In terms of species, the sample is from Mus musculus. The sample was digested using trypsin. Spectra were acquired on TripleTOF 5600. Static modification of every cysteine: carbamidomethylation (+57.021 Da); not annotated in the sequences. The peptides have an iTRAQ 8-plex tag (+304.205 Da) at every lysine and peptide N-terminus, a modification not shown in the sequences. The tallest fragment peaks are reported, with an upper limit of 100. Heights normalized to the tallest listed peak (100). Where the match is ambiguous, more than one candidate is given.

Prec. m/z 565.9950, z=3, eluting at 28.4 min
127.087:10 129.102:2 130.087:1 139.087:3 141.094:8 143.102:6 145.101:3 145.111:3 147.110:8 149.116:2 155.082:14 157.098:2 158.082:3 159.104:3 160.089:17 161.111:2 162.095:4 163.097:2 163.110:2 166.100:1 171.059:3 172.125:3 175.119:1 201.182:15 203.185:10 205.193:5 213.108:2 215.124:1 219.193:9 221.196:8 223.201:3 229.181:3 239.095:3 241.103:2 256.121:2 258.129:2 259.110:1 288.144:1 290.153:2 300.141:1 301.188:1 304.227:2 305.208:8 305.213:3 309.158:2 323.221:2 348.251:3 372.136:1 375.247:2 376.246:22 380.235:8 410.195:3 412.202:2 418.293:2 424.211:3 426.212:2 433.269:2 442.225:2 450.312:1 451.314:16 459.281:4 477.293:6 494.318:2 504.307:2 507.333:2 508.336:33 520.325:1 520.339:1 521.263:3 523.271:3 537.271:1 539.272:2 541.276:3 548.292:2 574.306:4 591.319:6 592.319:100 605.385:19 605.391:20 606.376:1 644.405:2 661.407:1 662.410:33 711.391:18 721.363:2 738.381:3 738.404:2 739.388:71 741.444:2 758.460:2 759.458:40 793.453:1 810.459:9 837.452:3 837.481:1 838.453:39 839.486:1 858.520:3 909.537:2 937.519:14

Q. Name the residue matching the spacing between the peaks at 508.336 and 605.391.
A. With a residue mass of 97.053, proline (P) matches the gap of 97.055.

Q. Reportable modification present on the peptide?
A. No, nothing to report.

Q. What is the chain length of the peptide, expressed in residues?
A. It has 11 residues.

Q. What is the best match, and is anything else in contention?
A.
  ATDFVVPGPGK (prob. 99%)

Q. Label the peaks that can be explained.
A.
451.314 y1
508.336 y2
605.391 y3
662.410 y4
759.458 y5
380.235 y5++
858.520 y6
376.246 b1
477.293 b2
592.319 b3
739.388 b4
838.453 b5
937.519 b6
459.281 b2-H2O
574.306 b3-H2O
348.251 a1
711.391 a4
810.459 a5
305.208 intact tag

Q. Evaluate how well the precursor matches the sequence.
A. By calculation the m/z is 566.0012, which means an error of -10.9 ppm.